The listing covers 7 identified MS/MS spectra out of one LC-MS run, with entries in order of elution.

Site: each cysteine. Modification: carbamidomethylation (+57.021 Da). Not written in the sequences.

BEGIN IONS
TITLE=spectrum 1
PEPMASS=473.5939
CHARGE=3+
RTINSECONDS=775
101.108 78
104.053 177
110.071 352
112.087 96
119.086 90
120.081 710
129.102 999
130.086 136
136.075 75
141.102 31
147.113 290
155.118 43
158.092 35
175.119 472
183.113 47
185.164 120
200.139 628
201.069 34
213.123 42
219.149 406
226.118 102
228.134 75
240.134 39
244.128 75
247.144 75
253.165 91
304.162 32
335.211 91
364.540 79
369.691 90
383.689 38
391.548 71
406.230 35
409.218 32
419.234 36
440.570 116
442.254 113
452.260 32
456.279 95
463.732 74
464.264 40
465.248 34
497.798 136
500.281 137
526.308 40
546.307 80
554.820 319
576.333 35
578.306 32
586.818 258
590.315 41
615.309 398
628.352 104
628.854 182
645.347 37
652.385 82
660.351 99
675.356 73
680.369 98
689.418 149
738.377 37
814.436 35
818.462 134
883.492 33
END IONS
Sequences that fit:
1) VFNM(ox)NKPGALRR (0.90)
Assignments:
* 120.081 = immonium F
* 175.119 = y1
* 219.149 = a2
* 554.820 = y10-CH4SO 2+
* 586.818 = y10 2+
* 104.053 = immonium M
* 440.570 = y11 3+
* 628.352 = y11-CH4SO 2+
* 226.118 = internal PGA
* 660.351 = y11 2+
* 112.087 = immonium R-NH3
* 456.279 = y8 2+
* 335.211 = y6 2+
* 652.385 = y6-NH3
* 101.108 = immonium K
* 247.144 = b2
* 391.548 = y10 3+
* 158.092 = y1-NH3
* 578.306 = y10-NH3 2+
* 452.260 = precursor-CH4SO 3+
Probable co-eluting peptide: KELGLTSAK (2+), giving y1 147.113, y4 406.230, y6 576.333, y7 689.418, y8 818.462

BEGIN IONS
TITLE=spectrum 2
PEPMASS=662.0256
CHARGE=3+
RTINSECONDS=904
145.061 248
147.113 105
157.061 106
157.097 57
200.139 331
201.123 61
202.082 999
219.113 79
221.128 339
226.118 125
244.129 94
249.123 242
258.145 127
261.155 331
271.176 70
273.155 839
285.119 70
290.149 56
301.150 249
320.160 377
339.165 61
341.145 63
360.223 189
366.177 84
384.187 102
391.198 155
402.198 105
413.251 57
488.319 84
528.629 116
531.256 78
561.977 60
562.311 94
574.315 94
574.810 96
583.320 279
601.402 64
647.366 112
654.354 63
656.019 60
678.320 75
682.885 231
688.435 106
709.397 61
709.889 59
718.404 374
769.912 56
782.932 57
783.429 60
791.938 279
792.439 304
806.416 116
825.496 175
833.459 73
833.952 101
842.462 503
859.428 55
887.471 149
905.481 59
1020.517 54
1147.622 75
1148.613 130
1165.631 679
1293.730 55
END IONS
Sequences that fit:
1) SGGVTFAAKPQDHSLKVNK (0.99)
Assignments:
* 202.082 = b3
* 273.155 = a4
* 1165.631 = y10
* 842.462 = y15 2+
* 320.160 = internal TFA
* 718.404 = y13 2+
* 221.128 = internal TF-CO
* 261.155 = y2
* 200.139 = internal AK
* 792.439 = y14 2+ 13C
* 583.320 = y10 2+
* 791.938 = y14 2+
* 301.150 = b4
* 145.061 = b2
* 249.123 = internal TF
* 682.885 = y12 2+
* 360.223 = y3
* 825.496 = y7
* 391.198 = internal TFAA
* 1148.613 = y10-NH3
* 258.145 = internal GVT
* 226.118 = internal PQ
* 647.366 = y11 2+
* 688.435 = y6
* 147.113 = y1
* 402.198 = b5
* 384.187 = b5-H2O
* 833.952 = y15-NH3 2+
* 574.810 = y10-NH3 2+
* 574.315 = y10-H2O 2+
* 244.129 = y2-NH3
* 488.319 = y4
* 219.113 = internal FA
* 531.256 = b6-H2O
* 678.320 = internal PQDHSL
* 1147.622 = y10-H2O
* 833.459 = y15-H2O 2+
* 271.176 = internal AAK
* 601.402 = y5
* 341.145 = internal PQD
* 201.123 = internal VT
* 709.397 = y13-H2O 2+
* 656.019 = precursor-H2O 3+
* 783.429 = y14-NH3 2+
* 709.889 = y13-NH3 2+
* 157.097 = internal GV
* 413.251 = y7 2+
* 782.932 = y14-H2O 2+
* 290.149 = internal FAA
* 1293.730 = y11

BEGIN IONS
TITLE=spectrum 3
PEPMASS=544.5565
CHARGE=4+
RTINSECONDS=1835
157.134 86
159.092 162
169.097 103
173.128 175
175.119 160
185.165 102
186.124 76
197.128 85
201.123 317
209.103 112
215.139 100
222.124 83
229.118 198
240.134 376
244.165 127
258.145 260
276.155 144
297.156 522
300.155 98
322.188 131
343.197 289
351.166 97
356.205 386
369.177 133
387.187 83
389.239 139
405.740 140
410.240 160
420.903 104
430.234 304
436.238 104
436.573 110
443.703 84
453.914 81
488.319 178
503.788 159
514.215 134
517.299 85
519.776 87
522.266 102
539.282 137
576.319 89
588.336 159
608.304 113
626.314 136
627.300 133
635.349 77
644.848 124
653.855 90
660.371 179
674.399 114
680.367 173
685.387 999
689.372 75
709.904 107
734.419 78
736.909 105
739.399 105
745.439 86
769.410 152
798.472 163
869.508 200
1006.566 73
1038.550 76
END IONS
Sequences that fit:
1) EKEKEIVEALHALPAQIEK (0.99)
Assignments:
* 685.387 = y6
* 297.156 = internal PAQ
* 240.134 = b2-H2O
* 201.123 = internal VE-CO
* 343.197 = y6 2+
* 258.145 = b2
* 869.508 = y8
* 229.118 = internal VE
* 660.371 = y12 2+
* 680.367 = b12-H2O 2+
* 798.472 = y7
* 410.240 = internal LPAQ
* 588.336 = y5
* 503.788 = y9 2+
* 276.155 = y2
* 389.239 = y3
* 539.282 = internal PAQIE
* 626.314 = b5-H2O
* 627.300 = b5-NH3
* 369.177 = b3-H2O
* 322.188 = internal ALH
* 644.848 = b11-H2O 2+
* 209.103 = internal HA
* 436.573 = b11 3+ 13C
* 709.904 = y13 2+
* 739.399 = b6-H2O
* 736.909 = b13-H2O 2+
* 436.238 = b11 3+
* 169.097 = internal PA
* 300.155 = internal VEA
* 653.855 = b11 2+
* 576.319 = b10-H2O 2+
* 519.776 = b9-H2O 2+
* 517.299 = y4
* 387.187 = b3
* 1038.550 = b9-H2O
* 689.372 = b12 2+
* 1006.566 = y9

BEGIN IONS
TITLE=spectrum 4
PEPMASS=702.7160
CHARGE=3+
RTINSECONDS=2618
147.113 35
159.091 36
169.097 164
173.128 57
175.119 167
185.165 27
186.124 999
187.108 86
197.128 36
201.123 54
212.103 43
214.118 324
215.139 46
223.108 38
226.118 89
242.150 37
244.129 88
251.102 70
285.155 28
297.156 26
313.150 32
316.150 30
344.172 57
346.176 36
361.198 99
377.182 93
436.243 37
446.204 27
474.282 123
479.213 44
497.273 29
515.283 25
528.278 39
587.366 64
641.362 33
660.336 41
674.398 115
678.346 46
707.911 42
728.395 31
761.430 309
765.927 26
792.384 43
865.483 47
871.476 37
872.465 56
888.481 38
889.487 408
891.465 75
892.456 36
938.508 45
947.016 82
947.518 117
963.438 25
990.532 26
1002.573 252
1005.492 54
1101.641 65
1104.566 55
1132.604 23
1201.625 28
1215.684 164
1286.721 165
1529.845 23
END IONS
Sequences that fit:
1) NVYSIDKANVLQSSILWR (0.99)
Assignments:
* 186.124 = a2
* 889.487 = y7
* 214.118 = b2
* 761.430 = y6
* 1002.573 = y8
* 175.119 = y1
* 1286.721 = y11
* 1215.684 = y10
* 474.282 = y3
* 947.518 = y16 2+ 13C
* 674.398 = y5
* 361.198 = y2
* 377.182 = b3
* 244.129 = internal DK
* 947.016 = y16 2+
* 891.465 = b8
* 251.102 = internal YS
* 1101.641 = y9
* 587.366 = y4
* 173.128 = internal SI-CO
* 344.172 = y2-NH3
* 872.465 = y7-NH3
* 1104.566 = b10
* 1005.492 = b9
* 201.123 = internal SI
* 865.483 = y15 2+
* 938.508 = y16-NH3 2+
* 479.213 = internal YSID
* 707.911 = y12 2+
* 223.108 = internal YS-CO
* 436.243 = y7-H2O 2+
* 871.476 = y7-H2O
* 242.150 = internal LQ
* 159.091 = immonium W
* 316.150 = internal SID
* 285.155 = internal ANV
* 446.204 = b4-H2O
* 1529.845 = y13

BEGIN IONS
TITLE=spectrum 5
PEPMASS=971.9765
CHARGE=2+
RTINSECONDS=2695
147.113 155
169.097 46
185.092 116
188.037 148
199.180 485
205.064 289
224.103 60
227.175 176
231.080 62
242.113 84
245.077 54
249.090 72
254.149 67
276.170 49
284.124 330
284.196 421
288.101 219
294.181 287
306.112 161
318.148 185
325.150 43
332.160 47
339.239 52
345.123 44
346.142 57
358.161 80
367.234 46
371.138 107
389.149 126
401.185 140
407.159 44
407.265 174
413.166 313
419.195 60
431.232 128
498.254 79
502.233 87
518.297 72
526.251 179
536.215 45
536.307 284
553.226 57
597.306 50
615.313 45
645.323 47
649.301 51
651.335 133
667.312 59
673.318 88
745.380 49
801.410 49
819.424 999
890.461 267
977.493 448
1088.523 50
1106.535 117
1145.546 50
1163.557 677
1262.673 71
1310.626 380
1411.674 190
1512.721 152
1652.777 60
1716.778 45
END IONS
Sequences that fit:
1) IIGM(ox)TTFGESAPADELFK (0.99)
Assignments:
* 819.424 = y7
* 1163.557 = y11
* 199.180 = a2
* 977.493 = y9
* 284.196 = b3
* 1310.626 = y12
* 284.124 = internal PAD
* 413.166 = internal PADE
* 205.064 = internal GM(ox)
* 294.181 = y2
* 536.307 = y4
* 890.461 = y8
* 288.101 = internal GM(ox)T-H2O
* 1411.674 = y13
* 318.148 = internal IGM(ox)
* 526.251 = internal PADEL
* 227.175 = b2
* 407.265 = y3
* 306.112 = internal GM(ox)T
* 147.113 = y1
* 1512.721 = y14
* 651.335 = y5
* 431.232 = b4
* 1106.535 = y10
* 673.318 = internal PADELF
* 358.161 = internal DEL
* 249.090 = internal M(ox)T
* 518.297 = y4-H2O
* 231.080 = internal M(ox)T-H2O
* 1652.777 = y16-CH4SO
* 419.195 = internal IGM(ox)T
* 245.077 = internal DE
* 1088.523 = y10-H2O
* 1145.546 = y11-H2O
* 276.170 = y2-H2O
* 801.410 = y7-H2O
* 367.234 = b4-CH4SO
* 169.097 = internal AP
* 615.313 = b6-H2O
* 1716.778 = y16
* 407.159 = internal GM(ox)TT

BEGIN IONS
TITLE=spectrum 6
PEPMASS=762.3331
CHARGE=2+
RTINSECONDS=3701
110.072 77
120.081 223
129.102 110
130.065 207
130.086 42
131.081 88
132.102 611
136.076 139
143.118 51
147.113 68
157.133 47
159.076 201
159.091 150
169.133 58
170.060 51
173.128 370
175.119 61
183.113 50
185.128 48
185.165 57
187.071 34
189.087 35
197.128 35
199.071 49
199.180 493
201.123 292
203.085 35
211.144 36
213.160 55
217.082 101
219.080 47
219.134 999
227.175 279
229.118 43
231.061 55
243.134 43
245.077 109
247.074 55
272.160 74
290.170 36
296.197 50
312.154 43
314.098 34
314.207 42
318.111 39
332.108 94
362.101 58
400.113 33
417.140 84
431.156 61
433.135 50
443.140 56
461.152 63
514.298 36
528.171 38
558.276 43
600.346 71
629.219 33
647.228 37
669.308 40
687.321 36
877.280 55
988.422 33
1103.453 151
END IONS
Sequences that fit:
1) LLSEDEWDDMASL (0.99)
Assignments:
* 219.134 = y2
* 132.102 = y1
* 199.180 = a2
* 201.123 = y2-H2O
* 227.175 = b2
* 159.076 = internal AS
* 1103.453 = b9
* 159.091 = immonium W
* 245.077 = internal ED
* 217.082 = internal SE
* 332.108 = internal SED
* 131.081 = internal AS-CO
* 417.140 = internal WDD
* 272.160 = y3-H2O
* 461.152 = internal SEDE
* 431.156 = internal DEW
* 362.101 = internal DDM
* 231.061 = internal DD
* 247.074 = internal DM
* 296.197 = b3-H2O
* 433.135 = internal DDMA
* 199.071 = internal SE-H2O
* 219.080 = internal DM-CO
* 558.276 = b5
* 314.207 = b3
* 669.308 = b6-H2O
* 318.111 = internal DMA
* 687.321 = b6
* 290.170 = y3
* 203.085 = internal MA
* 189.087 = internal SE-CO
* 314.098 = internal SED-H2O
* 988.422 = b8

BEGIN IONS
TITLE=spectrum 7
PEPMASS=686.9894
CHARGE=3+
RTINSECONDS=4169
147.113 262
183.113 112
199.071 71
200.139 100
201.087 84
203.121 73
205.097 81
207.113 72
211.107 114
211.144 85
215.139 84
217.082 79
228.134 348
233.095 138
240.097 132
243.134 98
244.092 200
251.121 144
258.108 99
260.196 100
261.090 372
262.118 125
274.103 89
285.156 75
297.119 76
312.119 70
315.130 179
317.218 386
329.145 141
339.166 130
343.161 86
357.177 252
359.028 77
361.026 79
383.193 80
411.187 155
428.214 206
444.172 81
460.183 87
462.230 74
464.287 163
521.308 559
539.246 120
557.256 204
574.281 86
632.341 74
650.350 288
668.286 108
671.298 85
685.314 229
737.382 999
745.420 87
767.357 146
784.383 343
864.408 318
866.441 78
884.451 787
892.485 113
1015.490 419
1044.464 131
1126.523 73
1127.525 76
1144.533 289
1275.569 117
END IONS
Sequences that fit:
1) LNEAEQVMEMFSEGFGLK (0.99)
Assignments:
* 737.382 = y7
* 884.451 = y8
* 521.308 = y5
* 1015.490 = y9
* 317.218 = y3
* 261.090 = internal ME
* 228.134 = b2
* 784.383 = b7
* 1144.533 = y10
* 650.350 = y6
* 147.113 = y1
* 357.177 = b3
* 685.314 = b6
* 428.214 = b4
* 557.256 = b5
* 244.092 = internal NE
* 315.130 = internal NEA
* 464.287 = y4
* 411.187 = b4-NH3
* 767.357 = b7-NH3
* 329.145 = internal AEQ
* 233.095 = internal ME-CO
* 240.097 = internal EQ-H2O
* 1044.464 = b9
* 339.166 = b3-H2O
* 262.118 = internal GFG
* 539.246 = b5-H2O
* 1275.569 = y11
* 211.107 = b2-NH3
* 668.286 = b6-NH3
* 200.139 = a2
* 260.196 = y2
* 258.108 = internal EQ
* 274.103 = internal SEG
* 201.087 = internal EA
* 444.172 = internal NEAE
* 205.097 = internal GF
* 217.082 = internal SE
* 866.441 = y8-H2O
* 1127.525 = y10-H2O 13C
* 297.119 = internal NEA-H2O
* 632.341 = y6-H2O
* 1126.523 = y10-H2O
* 199.071 = internal SE-H2O

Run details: Taxonomy: Aliivibrio salmonicida LFI1238. Cultures in minimal medium with 1% beta-chitin harvested at mid-exponential phase; supernatant, pellet and chitin-bound fractions; BugBuster lysis, TCA precipitation, short SDS-gel cleanup, in-gel trypsin digestion, C18 ZipTip; label-free LC-MS/MS on Q Exactive. Sample details: strain: LFI1238; medium: minimal medium with 1% beta-chitin as sole carbon source; time: mid-exponential phase. The protein sample was treated with trypsin for digestion. Which instrument and fragmentation? Q Exactive and HCD.